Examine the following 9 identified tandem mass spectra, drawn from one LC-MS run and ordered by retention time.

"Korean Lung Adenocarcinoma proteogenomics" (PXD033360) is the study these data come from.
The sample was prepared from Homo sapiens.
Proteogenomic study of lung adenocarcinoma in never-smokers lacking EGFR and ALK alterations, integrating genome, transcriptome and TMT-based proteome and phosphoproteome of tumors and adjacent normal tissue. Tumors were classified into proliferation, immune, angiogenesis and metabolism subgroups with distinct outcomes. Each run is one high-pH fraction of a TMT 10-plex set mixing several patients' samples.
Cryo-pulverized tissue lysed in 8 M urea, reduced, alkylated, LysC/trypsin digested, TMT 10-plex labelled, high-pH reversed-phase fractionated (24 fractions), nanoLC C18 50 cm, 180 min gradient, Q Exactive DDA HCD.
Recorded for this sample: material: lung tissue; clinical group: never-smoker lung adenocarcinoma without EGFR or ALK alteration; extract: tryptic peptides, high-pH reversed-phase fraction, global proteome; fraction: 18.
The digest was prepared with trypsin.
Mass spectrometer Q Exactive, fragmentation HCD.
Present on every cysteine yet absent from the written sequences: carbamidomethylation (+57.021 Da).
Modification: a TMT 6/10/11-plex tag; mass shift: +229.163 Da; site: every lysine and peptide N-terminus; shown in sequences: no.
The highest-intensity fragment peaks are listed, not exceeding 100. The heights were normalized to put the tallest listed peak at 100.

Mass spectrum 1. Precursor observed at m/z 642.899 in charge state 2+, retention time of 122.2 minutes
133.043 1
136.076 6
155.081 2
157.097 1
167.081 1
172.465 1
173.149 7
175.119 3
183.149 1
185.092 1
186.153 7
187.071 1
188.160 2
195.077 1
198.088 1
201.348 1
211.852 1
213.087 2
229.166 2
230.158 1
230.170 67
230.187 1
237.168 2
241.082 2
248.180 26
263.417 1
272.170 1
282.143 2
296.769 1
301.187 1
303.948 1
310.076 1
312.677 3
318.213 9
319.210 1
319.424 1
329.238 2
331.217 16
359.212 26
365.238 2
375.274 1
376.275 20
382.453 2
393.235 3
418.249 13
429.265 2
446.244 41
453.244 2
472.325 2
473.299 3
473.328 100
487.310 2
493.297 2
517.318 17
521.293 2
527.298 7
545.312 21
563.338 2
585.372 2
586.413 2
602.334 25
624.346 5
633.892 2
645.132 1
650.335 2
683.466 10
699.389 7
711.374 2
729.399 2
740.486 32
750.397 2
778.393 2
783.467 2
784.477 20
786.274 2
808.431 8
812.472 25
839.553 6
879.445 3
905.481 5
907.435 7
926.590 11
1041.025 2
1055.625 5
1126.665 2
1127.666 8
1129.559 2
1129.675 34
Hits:
* ESVGPLPK [99%]
Theoretical neutral mass: 1283.7855 Da; Share of listed intensity explained: 68%; Protein's organism: Homo sapiens
Ion assignments: 376.275 y1; 473.328 y2; 586.413 y3; 683.466 y4; 740.486 y5; 839.553 y6; 926.590 y7; 359.212 b1; 446.244 b2; 545.312 b3; 602.334 b4; 699.389 b5; 812.472 b6; 527.298 b3-H2O; 331.217 a1; 418.249 a2; 517.318 a3; 784.477 a6; 633.892 p-H2O^2; 155.081 internal GP; 157.097 internal VG; 230.170 tag ion

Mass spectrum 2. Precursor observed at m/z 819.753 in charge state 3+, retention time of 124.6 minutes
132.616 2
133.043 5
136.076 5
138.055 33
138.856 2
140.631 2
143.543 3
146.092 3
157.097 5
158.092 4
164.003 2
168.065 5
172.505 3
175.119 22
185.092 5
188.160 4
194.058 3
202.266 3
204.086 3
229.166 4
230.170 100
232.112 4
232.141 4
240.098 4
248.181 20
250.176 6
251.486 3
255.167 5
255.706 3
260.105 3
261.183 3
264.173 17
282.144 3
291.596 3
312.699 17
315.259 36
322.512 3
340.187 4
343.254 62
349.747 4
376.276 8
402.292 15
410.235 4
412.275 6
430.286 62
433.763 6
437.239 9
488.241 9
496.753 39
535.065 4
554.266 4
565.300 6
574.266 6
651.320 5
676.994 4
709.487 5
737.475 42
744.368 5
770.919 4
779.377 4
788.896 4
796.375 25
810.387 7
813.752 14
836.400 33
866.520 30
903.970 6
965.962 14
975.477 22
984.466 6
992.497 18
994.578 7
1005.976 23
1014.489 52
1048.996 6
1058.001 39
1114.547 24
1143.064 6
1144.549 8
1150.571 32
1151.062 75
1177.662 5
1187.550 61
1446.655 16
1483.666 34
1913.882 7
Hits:
* LSPPLEQCVPDRGQQYQGR [99%]
Theoretical neutral mass: 2456.2433 Da; Share of listed intensity explained: 67%; Protein's organism: Homo sapiens
Ion assignments: 175.119 y1; 232.141 y2; 651.320 y5; 779.377 y6; 836.400 y7; 992.497 y8; 496.753 y8^2; 554.266 y9^2; 796.375 y13^2; 965.962 y16^2; 1014.489 y17^2; 1058.001 y18^2; 343.254 b1; 430.286 b2; 737.475 b5; 866.520 b6; 994.578 b7; 903.970 b14^2; 158.092 y1-NH3; 975.477 y8-NH3; 488.241 y8-NH3^2; 1187.550 y10-NH3; 1446.655 y12-NH3; 1913.882 y16-NH3; 1005.976 y17-NH3^2; 1048.996 y18-H2O^2; 412.275 b2-H2O; 315.259 a1; 402.292 a2; 813.752 p-H2O^3; 157.097 internal SP-CO; 185.092 internal SP; 232.112 internal CV-CO; 260.105 internal CV; 282.144 internal SPP; 340.187 internal PLE; 437.239 internal PPLE; 565.300 internal PPLEQ; 133.043 imm. C(cam); 136.076 imm. Y; 230.170 tag ion

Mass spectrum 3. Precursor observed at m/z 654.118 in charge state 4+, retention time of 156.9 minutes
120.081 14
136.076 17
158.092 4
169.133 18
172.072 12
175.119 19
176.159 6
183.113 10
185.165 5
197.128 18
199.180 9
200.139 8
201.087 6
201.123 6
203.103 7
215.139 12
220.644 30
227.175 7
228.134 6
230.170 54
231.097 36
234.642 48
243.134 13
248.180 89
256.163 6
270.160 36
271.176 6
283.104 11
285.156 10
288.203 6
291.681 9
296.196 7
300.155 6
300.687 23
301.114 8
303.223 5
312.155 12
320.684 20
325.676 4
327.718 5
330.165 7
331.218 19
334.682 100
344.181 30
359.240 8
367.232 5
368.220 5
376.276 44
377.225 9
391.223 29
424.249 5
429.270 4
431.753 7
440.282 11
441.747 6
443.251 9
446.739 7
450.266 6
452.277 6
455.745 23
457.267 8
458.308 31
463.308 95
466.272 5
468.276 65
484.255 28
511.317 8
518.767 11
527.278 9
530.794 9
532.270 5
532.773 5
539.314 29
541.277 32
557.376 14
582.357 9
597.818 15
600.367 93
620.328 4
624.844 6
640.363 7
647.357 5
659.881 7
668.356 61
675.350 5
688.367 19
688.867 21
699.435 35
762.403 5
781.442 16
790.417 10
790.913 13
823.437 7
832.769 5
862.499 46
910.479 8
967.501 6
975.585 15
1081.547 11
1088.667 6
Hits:
* THAELEGNLVTELIYVHSK isolated at M+2 [99%]
Theoretical neutral mass: 2610.4423 Da; Share of listed intensity explained: 74%; Protein's organism: Homo sapiens
Ion assignments: 376.276 y1; 463.308 y2; 600.367 y3; 300.687 y3^2; 699.435 y4; 862.499 y5; 431.753 y5^2; 975.585 y6; 1088.667 y7; 659.881 y9^2; 331.218 b1; 468.276 b2; 234.642 b2^2; 539.314 b3; 270.160 b3^2; 668.356 b4; 334.682 b4^2; 781.442 b5; 391.223 b5^2; 910.479 b6; 455.745 b6^2; 967.501 b7; 484.255 b7^2; 1081.547 b8; 541.277 b8^2; 597.818 b9^2; 647.357 b10^2; 762.403 b12^2; 582.357 y3-H2O; 291.681 y3-H2O^2; 450.266 b2-H2O; 325.676 b4-H2O^2; 446.739 b6-H2O^2; 532.270 b8-H2O^2; 688.867 b11-H2O^2; 303.223 a1; 440.282 a2; 511.317 a3; 640.363 a4; 172.072 internal GN; 183.113 internal VT-H2O; 199.180 internal LI-CO; 200.139 internal NL-CO; 201.087 internal AE; 201.123 internal VT; 203.103 internal TE-CO; 215.139 internal EL-CO; 227.175 internal LI; 228.134 internal NL; 231.097 internal TE; 243.134 internal EL; 283.104 internal EGN-H2O; 285.156 internal GNL; 300.155 internal LEG; 301.114 internal EGN; 312.155 internal VTE-H2O; 330.165 internal VTE; 344.181 internal TEL; 443.251 internal LVTE; 457.267 internal TELI; 136.076 imm. Y; 230.170 tag ion; 532.773 b8-H2O^2 13C

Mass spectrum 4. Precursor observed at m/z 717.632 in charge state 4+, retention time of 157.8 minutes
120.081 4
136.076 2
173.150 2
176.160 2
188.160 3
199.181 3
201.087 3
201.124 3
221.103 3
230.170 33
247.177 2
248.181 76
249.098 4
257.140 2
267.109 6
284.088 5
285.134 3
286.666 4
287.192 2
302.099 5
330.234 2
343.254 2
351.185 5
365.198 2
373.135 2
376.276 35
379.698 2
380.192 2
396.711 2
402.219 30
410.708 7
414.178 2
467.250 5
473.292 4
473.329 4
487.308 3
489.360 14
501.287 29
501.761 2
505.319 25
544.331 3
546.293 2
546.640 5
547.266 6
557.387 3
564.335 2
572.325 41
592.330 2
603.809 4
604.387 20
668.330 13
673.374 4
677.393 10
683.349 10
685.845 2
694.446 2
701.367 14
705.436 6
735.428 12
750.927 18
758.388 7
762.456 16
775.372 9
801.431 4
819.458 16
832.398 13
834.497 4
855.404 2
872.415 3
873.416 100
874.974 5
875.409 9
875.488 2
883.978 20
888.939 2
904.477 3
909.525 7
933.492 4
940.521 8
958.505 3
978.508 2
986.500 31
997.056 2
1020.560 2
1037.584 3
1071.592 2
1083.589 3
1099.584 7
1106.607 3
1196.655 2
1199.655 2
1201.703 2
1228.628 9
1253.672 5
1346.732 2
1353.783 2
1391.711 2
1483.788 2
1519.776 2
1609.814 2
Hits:
* AGGMHHICIEVDNINAAVMDLK isolated at M+1 [85%]
Theoretical neutral mass: 2865.4705 Da; Share of listed intensity explained: 23%; Protein's organism: Homo sapiens
Ion assignments: 376.276 y1; 489.360 y2; 604.387 y3; 735.428 y4; 834.497 y5; 546.293 b4; 683.349 b5; 410.708 b6^2; 933.492 b7; 467.250 b7^2; 547.266 b8^2; 603.809 b9^2; 668.330 b10^2; 775.372 b12^2; 832.398 b13^2; 888.939 b14^2; 330.234 a2; 230.170 tag ion

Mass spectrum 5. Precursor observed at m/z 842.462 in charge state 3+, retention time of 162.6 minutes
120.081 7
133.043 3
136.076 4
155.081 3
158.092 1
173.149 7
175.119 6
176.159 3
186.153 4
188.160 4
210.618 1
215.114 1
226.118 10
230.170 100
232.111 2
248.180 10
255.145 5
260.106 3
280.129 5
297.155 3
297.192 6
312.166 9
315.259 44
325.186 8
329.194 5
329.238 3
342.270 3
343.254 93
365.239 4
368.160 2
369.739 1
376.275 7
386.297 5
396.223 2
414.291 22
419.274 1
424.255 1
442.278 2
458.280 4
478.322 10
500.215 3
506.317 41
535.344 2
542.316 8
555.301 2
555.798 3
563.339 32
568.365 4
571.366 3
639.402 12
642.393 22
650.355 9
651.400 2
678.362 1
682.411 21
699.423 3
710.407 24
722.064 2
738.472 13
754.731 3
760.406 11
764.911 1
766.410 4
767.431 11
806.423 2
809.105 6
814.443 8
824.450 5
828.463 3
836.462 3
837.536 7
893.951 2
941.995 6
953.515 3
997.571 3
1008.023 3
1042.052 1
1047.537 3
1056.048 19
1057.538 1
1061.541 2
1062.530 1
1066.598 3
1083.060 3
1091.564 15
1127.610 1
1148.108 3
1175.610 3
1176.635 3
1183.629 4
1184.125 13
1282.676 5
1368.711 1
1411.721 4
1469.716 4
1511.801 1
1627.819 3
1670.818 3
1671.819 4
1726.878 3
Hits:
* IAPGAVVCVESEIRGDVTIGPR isolated at M+1 [99%]
Theoretical neutral mass: 2523.3682 Da; Share of listed intensity explained: 60%; Protein's organism: Homo sapiens
Ion assignments: 175.119 y1; 329.194 y3; 442.278 y4; 642.393 y6; 814.443 y8; 542.316 y10^2; 650.355 y12^2; 893.951 y16^2; 1056.048 y20^2; 1091.564 y21^2; 343.254 b1; 414.291 b2; 568.365 b4; 639.402 b5; 738.472 b6; 837.536 b7; 997.571 b8; 941.995 b16^2; 1042.052 b18^2; 158.092 y1-NH3; 255.145 y2-NH3; 312.166 y3-NH3; 953.515 y9-NH3; 1066.598 y10-NH3; 1282.676 y12-NH3; 1411.721 y13-NH3; 1670.818 y15-NH3; 1047.537 y20-NH3^2; 1083.060 y21-NH3^2; 315.259 a1; 386.297 a2; 836.462 p-NH3^3; 155.081 internal PG; 226.118 internal APG; 232.111 internal VC-CO; 260.106 internal VC; 297.155 internal APGA; 325.186 internal PGAV; 424.255 internal PGAVV; 133.043 imm. C(cam); 230.170 tag ion; 1671.819 y15-NH3 13C

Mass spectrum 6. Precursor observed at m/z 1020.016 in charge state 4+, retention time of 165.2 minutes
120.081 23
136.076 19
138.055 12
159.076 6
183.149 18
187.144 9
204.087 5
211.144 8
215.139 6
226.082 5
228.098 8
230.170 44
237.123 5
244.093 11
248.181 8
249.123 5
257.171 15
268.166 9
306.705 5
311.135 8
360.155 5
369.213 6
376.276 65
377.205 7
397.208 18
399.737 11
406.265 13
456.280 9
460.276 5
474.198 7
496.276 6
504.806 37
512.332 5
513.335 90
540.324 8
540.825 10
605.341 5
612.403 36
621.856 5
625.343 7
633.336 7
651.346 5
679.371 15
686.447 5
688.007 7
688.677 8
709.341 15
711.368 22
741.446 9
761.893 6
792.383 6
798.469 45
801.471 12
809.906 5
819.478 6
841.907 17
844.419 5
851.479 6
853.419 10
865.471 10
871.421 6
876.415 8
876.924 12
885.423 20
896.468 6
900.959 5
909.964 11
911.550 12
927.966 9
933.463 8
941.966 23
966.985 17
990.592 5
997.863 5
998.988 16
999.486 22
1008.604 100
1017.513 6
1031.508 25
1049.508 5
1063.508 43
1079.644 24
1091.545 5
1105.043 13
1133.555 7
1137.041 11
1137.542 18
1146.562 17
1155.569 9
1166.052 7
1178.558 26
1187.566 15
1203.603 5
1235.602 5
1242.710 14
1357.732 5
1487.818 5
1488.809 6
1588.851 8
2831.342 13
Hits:
* M(+15.99)FILDRVEGDTCSLNEFTITGSTYAPIGEVHK isolated at M+2 [99%]
Theoretical neutral mass: 4074.0484 Da; Share of listed intensity explained: 75%; Protein's organism: Homo sapiens
Ion assignments: 376.276 y1; 513.335 y2; 257.171 y2^2; 612.403 y3; 306.705 y3^2; 741.446 y4; 798.469 y5; 399.737 y5^2; 911.550 y6; 456.280 y6^2; 1008.604 y7; 504.806 y7^2; 1079.644 y8; 540.324 y8^2; 1242.710 y9; 621.856 y9^2; 1487.818 y12; 1588.851 y13; 851.479 y14^2; 377.205 b1; 865.471 b5; 625.343 b8^2; 711.368 b10^2; 761.893 b11^2; 841.907 b12^2; 885.423 b13^2; 941.966 b14^2; 998.988 b15^2; 1063.508 b16^2; 1137.041 b17^2; 1187.566 b18^2; 990.592 y7-H2O; 460.276 b2-CH4SO; 686.447 b4-CH4SO; 801.471 b5-CH4SO; 1357.732 b10-CH4SO; 876.415 b13-H2O^2; 1178.558 b18-H2O^2; 1235.602 b19-NH3^2; 496.276 a2; 159.076 internal TG; 183.149 internal PI-CO; 187.144 internal TI-CO; 211.144 internal PI; 215.139 internal TI; 226.082 internal NE-H2O; 244.093 internal NE; 249.123 internal FT; 268.166 internal PIG; 397.208 internal PIGE; 633.336 internal PIGEVH; 120.081 imm. F; 136.076 imm. Y; 230.170 tag ion; 540.825 y8^2 13C; 876.924 b13-H2O^2 13C; 999.486 b15^2 13C; 1137.542 b17^2 13C; 1488.809 y12 13C

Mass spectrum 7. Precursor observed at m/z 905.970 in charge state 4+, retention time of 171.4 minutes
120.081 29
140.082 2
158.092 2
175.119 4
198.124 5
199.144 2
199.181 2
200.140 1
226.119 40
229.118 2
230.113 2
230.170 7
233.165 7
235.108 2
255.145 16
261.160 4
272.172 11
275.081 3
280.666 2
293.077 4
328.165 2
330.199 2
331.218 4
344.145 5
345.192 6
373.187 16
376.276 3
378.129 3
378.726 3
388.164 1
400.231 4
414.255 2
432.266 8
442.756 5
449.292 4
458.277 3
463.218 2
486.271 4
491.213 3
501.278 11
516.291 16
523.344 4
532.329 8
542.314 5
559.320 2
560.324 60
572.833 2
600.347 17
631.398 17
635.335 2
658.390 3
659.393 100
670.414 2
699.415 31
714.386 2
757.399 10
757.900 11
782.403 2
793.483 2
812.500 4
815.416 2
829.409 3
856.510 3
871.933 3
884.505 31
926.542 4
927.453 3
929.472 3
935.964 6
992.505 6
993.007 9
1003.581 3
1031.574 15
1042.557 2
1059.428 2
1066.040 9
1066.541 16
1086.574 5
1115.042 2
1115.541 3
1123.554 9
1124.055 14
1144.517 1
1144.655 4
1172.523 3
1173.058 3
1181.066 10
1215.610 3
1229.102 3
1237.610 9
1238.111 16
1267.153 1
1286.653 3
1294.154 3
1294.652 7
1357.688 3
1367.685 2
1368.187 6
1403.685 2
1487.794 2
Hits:
* TTQVPQFILDDFIQNDRAAECNIVVTQPR isolated at M+3 [99%]
Theoretical neutral mass: 3616.8511 Da; Share of listed intensity explained: 87%; Protein's organism: Homo sapiens
Ion assignments: 175.119 y1; 272.172 y2; 400.231 y3; 501.278 y4; 600.347 y5; 699.415 y6; 812.500 y7; 926.542 y8; 1086.574 y9; 1215.610 y10; 1286.653 y11; 1357.688 y12; 757.399 y13^2; 871.933 y15^2; 935.964 y16^2; 992.505 y17^2; 1066.040 y18^2; 1123.554 y19^2; 1181.066 y20^2; 1237.610 y21^2; 1294.154 y22^2; 1367.685 y23^2; 331.218 b1; 432.266 b2; 560.324 b3; 659.393 b4; 884.505 b6; 1031.574 b7; 1144.655 b8; 1487.794 b11; 1403.685 b22^2; 158.092 y1-NH3; 255.145 y2-NH3; 927.453 y16-NH3^2; 1115.042 y19-NH3^2; 1229.102 y21-NH3^2; 414.255 b2-H2O; 542.314 b3-H2O; 532.329 a3; 631.398 a4; 856.510 a6; 1003.581 a7; 198.124 internal PQ-CO; 199.144 internal VV; 226.119 internal PQ; 229.118 internal LD; 230.113 internal TQ; 233.165 internal FI-CO; 261.160 internal FI; 275.081 internal CN; 344.145 internal LDD; 373.187 internal PQF; 378.129 internal DDF; 388.164 internal CNI; 486.271 internal PQFI; 491.213 internal LDDF; 714.386 internal PQFILD; 120.081 imm. F; 230.170 tag ion; 757.900 y13^2 13C; 993.007 y17^2 13C; 1066.541 y18^2 13C; 1115.541 y19-NH3^2 13C; 1124.055 y19^2 13C; 1238.111 y21^2 13C; 1294.652 y22^2 13C; 1368.187 y23^2 13C

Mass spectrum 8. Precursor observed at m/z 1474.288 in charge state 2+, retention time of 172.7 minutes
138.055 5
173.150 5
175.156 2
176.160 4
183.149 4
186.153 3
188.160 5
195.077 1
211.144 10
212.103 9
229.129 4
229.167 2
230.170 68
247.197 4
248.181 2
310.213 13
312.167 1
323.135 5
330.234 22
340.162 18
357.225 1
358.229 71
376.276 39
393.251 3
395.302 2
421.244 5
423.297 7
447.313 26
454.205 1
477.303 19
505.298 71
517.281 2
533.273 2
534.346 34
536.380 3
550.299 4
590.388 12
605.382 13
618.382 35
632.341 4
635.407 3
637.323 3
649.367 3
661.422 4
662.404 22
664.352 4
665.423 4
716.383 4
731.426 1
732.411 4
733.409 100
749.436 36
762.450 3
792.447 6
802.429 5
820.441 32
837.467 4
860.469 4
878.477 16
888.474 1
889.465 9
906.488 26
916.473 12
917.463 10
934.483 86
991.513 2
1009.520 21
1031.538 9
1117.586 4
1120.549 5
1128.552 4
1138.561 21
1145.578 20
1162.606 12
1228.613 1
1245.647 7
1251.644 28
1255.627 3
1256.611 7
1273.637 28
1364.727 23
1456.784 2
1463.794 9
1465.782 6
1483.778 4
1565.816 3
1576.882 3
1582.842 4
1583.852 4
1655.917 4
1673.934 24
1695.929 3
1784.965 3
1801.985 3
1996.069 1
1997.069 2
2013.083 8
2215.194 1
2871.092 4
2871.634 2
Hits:
* QFIDSNPNQPLVILEMESGASAK isolated at M+1 [99%]
Theoretical neutral mass: 2945.5574 Da; Share of listed intensity explained: 90%; Protein's organism: Homo sapiens
Ion assignments: 376.276 y1; 447.313 y2; 534.346 y3; 605.382 y4; 662.404 y5; 749.436 y6; 878.477 y7; 1009.520 y8; 1138.561 y9; 1251.644 y10; 1364.727 y11; 1463.794 y12; 1576.882 y13; 1673.934 y14; 837.467 y14^2; 1801.985 y15; 2013.083 y17; 358.229 b1; 505.298 b2; 618.382 b3; 733.409 b4; 820.441 b5; 934.483 b6; 1031.538 b7; 1145.578 b8; 1273.637 b9; 1483.778 b11; 1582.842 b12; 1695.929 b13; 731.426 y6-H2O; 860.469 y7-H2O; 991.513 y8-H2O; 1120.549 y9-H2O; 1655.917 y14-H2O; 1784.965 y15-NH3; 1996.069 y17-NH3; 716.383 b4-NH3; 802.429 b5-H2O; 916.473 b6-H2O; 917.463 b6-NH3; 1128.552 b8-NH3; 1255.627 b9-H2O; 1256.611 b9-NH3; 1565.816 b12-NH3; 330.234 a1; 477.303 a2; 590.388 a3; 792.447 a5; 906.488 a6; 1117.586 a8; 1245.647 a9; 183.149 internal PL-CO; 211.144 internal PL; 212.103 internal NP; 310.213 internal PLV; 340.162 internal PNQ; 423.297 internal PLVI; 454.205 internal NPNQ; 536.380 internal PLVIL; 550.299 internal PNQPL; 649.367 internal PNQPLV; 665.423 internal PLVILE; 230.170 tag ion; 1583.852 b12 13C; 1997.069 y17-NH3 13C

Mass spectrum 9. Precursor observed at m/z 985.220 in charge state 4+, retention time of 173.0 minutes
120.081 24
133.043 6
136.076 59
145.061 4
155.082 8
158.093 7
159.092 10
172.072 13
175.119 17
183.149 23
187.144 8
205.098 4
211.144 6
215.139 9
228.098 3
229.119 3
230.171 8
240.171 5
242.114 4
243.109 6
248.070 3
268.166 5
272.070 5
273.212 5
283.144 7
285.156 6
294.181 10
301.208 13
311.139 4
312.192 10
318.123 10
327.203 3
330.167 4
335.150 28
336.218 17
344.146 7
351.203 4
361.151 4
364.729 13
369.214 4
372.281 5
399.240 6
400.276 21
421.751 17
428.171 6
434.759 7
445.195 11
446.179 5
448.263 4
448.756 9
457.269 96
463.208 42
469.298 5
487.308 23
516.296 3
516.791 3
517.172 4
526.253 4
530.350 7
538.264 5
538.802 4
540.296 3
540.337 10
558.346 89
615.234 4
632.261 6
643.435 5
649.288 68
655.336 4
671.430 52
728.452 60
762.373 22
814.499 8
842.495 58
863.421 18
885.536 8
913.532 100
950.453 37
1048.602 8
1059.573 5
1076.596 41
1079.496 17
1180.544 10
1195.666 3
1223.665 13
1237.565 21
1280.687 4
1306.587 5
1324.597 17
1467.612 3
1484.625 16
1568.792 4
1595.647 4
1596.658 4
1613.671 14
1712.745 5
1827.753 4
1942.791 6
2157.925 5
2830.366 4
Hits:
* AVSALGNAYFGSGSGPITLDDVECSGTESTLWQCR isolated at M+3 [99%]
Theoretical neutral mass: 3933.8352 Da; Share of listed intensity explained: 83%; Protein's organism: Homo sapiens
Ion assignments: 175.119 y1; 335.150 y2; 463.208 y3; 649.288 y4; 762.373 y5; 863.421 y6; 950.453 y7; 1079.496 y8; 1180.544 y9; 1237.565 y10; 1324.597 y11; 1484.625 y12; 1613.671 y13; 1712.745 y14; 1827.753 y15; 1942.791 y16; 301.208 b1; 400.276 b2; 487.308 b3; 558.346 b4; 671.430 b5; 728.452 b6; 842.495 b7; 913.532 b8; 1076.596 b9; 1223.665 b10; 1280.687 b11; 1568.792 b15; 158.093 y1-NH3; 318.123 y2-NH3; 446.179 y3-NH3; 632.261 y4-NH3; 1306.587 y11-H2O; 1467.612 y12-NH3; 1595.647 y13-H2O; 1596.658 y13-NH3; 469.298 b3-H2O; 540.337 b4-H2O; 1059.573 b9-NH3; 273.212 a1; 372.281 a2; 530.350 a4; 643.435 a5; 814.499 a7; 885.536 a8; 1048.602 a9; 1195.666 a10; 145.061 internal GS; 155.082 internal GP; 172.072 internal GN; 183.149 internal PI-CO; 187.144 internal IT-CO; 205.098 internal FG; 211.144 internal PI; 215.139 internal IT; 229.119 internal LD; 242.114 internal SGP; 243.109 internal GNA; 248.070 internal CS; 268.166 internal GPI; 283.144 internal YF-CO; 285.156 internal LGN; 294.181 internal PIT-H2O; 311.139 internal YF; 312.192 internal PIT; 330.167 internal TLD; 344.146 internal LDD; 369.214 internal GPIT; 445.195 internal TLDD; 655.336 internal PITLDD; 120.081 imm. F; 133.043 imm. C(cam); 136.076 imm. Y; 159.092 imm. W; 230.171 tag ion